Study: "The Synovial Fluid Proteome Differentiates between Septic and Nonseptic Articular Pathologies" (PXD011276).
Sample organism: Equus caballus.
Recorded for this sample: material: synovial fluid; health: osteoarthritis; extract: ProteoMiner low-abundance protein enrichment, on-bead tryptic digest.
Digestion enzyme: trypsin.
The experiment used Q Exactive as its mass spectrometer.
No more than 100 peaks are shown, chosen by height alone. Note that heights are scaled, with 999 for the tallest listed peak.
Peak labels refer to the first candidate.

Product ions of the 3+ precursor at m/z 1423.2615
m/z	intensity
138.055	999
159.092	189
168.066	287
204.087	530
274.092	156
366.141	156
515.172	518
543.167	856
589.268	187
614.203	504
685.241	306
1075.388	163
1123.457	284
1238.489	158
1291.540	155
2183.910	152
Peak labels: [(543.167, "b4"), (515.172, "a4"), (614.203, "b5"), (685.241, "b6"), (1123.457, "y10"), (159.092, "immonium W"), (589.268, "y6"), (1075.388, "b10-H2O"), (1238.489, "y11"), (1291.540, "b12")]
Possible identities: {"C[Pyro-carbamidomethyl]FDHAAGTSYVVGETWEKPYQGWM[Oxidation]MVDC[Carbamidomethyl]TC[Carbamidomethyl]LGEGNGR": "15%", "C[Pyro-carbamidomethyl]FDHAAGTSYVVGETWEKPYQGWMM[Oxidation]VDC[Carbamidomethyl]TC[Carbamidomethyl]LGEGNGR": "10%"}